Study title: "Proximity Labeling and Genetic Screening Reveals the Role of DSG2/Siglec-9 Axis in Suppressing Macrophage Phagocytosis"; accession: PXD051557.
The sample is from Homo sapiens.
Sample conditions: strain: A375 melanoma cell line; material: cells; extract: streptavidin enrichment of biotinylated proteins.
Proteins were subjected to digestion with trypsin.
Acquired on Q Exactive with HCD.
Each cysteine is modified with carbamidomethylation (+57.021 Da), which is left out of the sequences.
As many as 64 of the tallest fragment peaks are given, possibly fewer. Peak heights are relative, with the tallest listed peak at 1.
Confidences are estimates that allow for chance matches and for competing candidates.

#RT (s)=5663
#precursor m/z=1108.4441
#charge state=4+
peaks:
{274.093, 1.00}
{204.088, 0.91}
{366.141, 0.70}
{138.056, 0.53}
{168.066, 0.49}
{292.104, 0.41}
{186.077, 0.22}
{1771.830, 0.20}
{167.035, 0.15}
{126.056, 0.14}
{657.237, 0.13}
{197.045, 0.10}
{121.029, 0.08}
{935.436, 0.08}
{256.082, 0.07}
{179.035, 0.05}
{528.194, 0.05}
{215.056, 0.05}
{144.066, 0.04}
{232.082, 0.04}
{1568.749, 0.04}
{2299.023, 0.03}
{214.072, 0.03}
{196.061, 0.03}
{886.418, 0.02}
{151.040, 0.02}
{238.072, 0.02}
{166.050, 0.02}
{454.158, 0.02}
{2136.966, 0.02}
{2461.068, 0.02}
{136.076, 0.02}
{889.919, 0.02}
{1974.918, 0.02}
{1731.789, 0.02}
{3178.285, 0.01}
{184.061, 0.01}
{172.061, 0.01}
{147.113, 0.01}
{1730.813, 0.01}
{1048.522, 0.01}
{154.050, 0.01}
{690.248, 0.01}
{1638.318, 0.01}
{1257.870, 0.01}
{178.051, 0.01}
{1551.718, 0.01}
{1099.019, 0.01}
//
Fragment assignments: 147.113 -> y1; 935.436 -> y8; 1048.522 -> y9; 138.056 -> HexNAc fragment; 144.066 -> HexNAc fragment; 168.066 -> HexNAc-2H2O; 186.077 -> HexNAc-H2O; 204.088 -> HexNAc; 274.093 -> NeuAc-H2O; 292.104 -> NeuAc; 366.141 -> HexHexNAc; 528.194 -> Hex2HexNAc; 657.237 -> HexHexNAcNeuAc; 886.418 -> Y1 2+; 1568.749 -> Y0; 1771.830 -> Y1; 1974.918 -> Y2; 2136.966 -> Y3; 2299.023 -> Y4; 2461.068 -> Y5
Interpretation: AFN[Glycan:HexNAc5Hex6NeuAc3]STLPTMAQMEK with an M+1 precursor [highly likely, 90%]
Calculated monoisotopic mass: 4428.7375 Da
Protein match: CD44 antigen (CD44, P16070)
Taxon: Homo sapiens
Neutral mass: 4429.747 Da (M+1 peak)